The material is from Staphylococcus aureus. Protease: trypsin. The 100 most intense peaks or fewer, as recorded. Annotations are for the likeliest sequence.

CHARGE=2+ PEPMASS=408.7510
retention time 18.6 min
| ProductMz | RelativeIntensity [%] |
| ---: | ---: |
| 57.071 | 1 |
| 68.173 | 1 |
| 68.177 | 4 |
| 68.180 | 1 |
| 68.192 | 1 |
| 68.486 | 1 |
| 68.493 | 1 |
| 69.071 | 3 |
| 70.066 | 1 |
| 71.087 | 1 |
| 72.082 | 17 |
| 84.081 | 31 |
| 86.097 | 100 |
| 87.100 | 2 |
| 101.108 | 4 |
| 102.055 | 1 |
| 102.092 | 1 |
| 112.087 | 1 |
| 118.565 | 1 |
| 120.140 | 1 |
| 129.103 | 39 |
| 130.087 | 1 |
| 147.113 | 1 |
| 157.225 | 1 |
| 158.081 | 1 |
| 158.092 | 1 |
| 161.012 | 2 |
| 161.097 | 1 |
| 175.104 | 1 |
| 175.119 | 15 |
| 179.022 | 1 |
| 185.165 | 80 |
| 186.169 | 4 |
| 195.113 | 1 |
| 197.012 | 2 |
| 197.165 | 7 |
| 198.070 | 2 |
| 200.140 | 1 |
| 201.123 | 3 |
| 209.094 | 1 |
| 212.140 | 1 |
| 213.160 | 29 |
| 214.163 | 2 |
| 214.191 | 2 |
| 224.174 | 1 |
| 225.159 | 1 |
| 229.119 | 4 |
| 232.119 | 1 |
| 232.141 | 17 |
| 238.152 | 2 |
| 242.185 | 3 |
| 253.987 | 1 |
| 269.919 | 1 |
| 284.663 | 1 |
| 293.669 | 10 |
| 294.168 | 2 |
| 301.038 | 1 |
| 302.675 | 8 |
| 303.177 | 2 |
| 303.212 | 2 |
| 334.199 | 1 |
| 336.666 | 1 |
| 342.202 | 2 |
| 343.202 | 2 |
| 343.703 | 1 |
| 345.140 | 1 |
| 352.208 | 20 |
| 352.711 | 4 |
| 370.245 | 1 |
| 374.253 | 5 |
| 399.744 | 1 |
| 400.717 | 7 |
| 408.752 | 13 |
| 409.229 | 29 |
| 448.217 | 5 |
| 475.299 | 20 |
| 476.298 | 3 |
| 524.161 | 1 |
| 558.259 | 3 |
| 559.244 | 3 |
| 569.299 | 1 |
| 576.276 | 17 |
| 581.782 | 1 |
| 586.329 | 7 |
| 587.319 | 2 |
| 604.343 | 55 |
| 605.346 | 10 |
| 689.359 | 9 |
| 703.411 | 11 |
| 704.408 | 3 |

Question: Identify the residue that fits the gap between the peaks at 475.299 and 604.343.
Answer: That is a gap of 129.044, so it matches glutamate (E) (residue mass 129.043).

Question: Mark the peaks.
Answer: y1 +R at 175.119, y2 +K at 303.212, y3 +A at 374.253, y4 +T at 475.299, y4^2 at 238.152, y5 +E at 604.343, y5^2 at 302.675, y6 +V at 703.411, y6^2 at 352.208, b2 +IV at 213.160, b3 +E at 342.202, y1-NH3 at 158.092, y5-H2O at 586.329, y5-NH3 at 587.319, y5-H2O^2 at 293.669, y6-H2O^2 at 343.202, a2 at 185.165, prec-H2O^2 at 399.744, prec^2 at 408.752, int AK at 200.140, int VE-CO at 201.123, int VE at 229.119, imm(V) at 72.082, imm(K-NH3) at 84.081, imm(L/I) at 86.097, imm(K) at 101.108, imm(E) at 102.055, imm(R-NH3) at 112.087, imm(L/I) M+1 at 87.100, a2 M+1 at 186.169, b2 M+1 at 214.163, y5-H2O^2 M+1 at 294.168, y5^2 M+1 at 303.177, y6-H2O^2 M+1 at 343.703, y6^2 M+1 at 352.711, y4 M+1 at 476.298, y5 M+1 at 605.346, y6 M+1 at 704.408

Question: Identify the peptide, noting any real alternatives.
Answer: IVETAKR
P(correct): 0.99
Looks chimeric with: KIQTDGR, 2+, precursor 409.23. Ions: y2 at 232.141, b2 at 242.185, b3 at 370.245, y4 at 448.217, y5 at 576.276, y6 at 689.359